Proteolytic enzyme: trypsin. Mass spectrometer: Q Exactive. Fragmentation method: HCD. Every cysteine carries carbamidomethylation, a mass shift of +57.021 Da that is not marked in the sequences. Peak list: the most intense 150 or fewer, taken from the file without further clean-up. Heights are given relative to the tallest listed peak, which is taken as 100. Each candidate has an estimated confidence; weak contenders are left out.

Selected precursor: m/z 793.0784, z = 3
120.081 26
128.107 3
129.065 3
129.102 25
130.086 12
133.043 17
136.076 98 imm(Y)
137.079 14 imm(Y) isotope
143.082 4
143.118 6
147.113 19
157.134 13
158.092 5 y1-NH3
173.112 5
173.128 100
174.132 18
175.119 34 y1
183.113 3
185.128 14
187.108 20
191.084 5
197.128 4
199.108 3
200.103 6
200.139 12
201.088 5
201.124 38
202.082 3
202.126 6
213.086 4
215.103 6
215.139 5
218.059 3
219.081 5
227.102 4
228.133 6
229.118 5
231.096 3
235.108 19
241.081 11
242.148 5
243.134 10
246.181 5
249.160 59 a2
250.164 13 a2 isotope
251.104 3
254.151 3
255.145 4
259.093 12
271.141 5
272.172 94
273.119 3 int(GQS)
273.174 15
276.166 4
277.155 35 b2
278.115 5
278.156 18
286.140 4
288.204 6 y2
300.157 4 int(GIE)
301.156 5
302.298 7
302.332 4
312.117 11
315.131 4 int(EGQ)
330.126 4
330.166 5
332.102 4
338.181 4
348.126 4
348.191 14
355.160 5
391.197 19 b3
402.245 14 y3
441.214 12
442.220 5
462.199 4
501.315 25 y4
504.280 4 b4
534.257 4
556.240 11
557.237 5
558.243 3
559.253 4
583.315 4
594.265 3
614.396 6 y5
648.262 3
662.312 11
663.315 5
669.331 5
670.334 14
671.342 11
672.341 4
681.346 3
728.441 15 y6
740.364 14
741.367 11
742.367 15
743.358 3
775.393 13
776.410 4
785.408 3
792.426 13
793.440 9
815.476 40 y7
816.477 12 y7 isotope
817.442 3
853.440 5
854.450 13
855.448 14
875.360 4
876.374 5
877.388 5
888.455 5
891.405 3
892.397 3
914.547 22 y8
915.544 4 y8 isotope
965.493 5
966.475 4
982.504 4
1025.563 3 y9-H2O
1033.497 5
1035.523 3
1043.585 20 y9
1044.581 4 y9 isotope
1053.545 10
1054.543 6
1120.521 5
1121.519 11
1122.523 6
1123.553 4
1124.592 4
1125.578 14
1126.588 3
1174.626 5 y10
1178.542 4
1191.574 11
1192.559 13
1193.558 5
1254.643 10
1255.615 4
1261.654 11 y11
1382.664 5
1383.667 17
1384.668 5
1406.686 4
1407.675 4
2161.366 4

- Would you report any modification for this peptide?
  No reportable modification.

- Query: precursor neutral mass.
  2376.213 Da [(m/z − 1.00728) × 3].

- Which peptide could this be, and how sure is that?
  1. LYNIQGIEGQSMEVSNIVNIR 99%